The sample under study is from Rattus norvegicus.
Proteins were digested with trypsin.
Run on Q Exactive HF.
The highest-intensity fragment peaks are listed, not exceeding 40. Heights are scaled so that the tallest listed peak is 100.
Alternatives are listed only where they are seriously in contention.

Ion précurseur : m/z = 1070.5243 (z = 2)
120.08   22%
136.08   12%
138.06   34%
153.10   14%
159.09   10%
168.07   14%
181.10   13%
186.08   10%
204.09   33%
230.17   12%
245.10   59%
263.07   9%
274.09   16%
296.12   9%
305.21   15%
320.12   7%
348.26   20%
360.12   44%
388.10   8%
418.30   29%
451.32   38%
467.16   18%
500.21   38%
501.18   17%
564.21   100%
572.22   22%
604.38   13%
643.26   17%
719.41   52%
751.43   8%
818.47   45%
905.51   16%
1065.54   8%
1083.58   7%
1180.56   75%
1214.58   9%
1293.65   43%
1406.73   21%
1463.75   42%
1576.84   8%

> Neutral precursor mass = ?
The value is 2139.034 Da, the product of (m/z − 1.00728) and 2.

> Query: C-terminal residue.
W, that is, tryptophan.

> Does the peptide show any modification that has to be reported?
Yes, it carries a TMTpro tag on the N-terminus, carbamidomethylation on C6 and oxidation on M13.

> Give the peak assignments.
y2 +DW: 320.12
y3 +M(+15.99): 467.16
y4 +P: 564.21
b1 +(+304.21)-L: 418.30
b2 +W: 604.38
b3 +D: 719.41
b4 +V: 818.47
b5 +S: 905.51
b6 +C(+57.02): 1065.54
b7 +D: 1180.56
b8 +L: 1293.65
b9 +L: 1406.73
b10 +G: 1463.75
b11 +L: 1576.84
y4-CH4SO: 500.21
int. PM(+15.99): 245.10
int. M(+15.99)D: 263.07
int. PM(+15.99)D: 360.12
immonium W: 159.09
intact tag: 305.21

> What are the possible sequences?
(+304.21)-LWDVSC(+57.02)DLLGLPM(+15.99)DW - 0.99

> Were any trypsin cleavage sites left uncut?
None.

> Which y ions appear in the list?
y2, y3 and y4.